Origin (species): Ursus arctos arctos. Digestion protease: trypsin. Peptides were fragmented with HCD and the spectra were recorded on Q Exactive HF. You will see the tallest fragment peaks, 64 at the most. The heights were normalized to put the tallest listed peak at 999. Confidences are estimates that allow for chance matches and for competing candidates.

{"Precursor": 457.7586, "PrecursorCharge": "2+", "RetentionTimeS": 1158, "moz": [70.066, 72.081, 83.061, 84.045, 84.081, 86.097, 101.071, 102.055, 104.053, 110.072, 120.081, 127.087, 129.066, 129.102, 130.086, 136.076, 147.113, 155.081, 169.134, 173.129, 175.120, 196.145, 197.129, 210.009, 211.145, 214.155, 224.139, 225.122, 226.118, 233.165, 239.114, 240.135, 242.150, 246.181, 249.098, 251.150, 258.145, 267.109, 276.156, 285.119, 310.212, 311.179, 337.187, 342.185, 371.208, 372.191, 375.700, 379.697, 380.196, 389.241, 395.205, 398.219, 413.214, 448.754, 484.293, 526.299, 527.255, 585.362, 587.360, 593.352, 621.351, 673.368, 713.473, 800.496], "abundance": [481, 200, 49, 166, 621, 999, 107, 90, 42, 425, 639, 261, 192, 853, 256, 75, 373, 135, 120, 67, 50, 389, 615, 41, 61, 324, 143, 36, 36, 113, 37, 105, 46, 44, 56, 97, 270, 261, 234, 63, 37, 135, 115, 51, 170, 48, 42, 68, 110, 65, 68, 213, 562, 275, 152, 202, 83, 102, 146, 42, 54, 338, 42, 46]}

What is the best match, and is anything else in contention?
  QIFIHEK, 99%

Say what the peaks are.
imm. E-H2O 84.045, imm. K-NH3 84.081, imm. L/I 86.097, a1+ 101.071, imm. E 102.055, imm. H 110.072, imm. F 120.081, y1-H2O+ 129.102, y1-NH3+ 130.086, y1+ 147.113, a2+ 214.155, b2-H2O+ 224.139, b2-NH3+ 225.122, HE-CO internal 239.114, b2+ 242.150, HE-H2O internal 249.098, IH internal 251.150, y2-H2O+ 258.145, HE internal 267.109, y2+ 276.156, b5-H2O++ 311.179, y5++ 337.187, b3-H2O+ 371.208, b3-NH3+ 372.191, b6-H2O++ 375.700, IHE internal 380.196, y3-H2O+ 395.205, FIH internal 398.219, y3+ 413.214, p-H2O++ 448.754, b4-H2O+ 484.293, y4+ 526.299, b5-H2O+ 621.351, y5+ 673.368

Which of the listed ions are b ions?
b2.

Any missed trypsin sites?
Missed cleavages: none.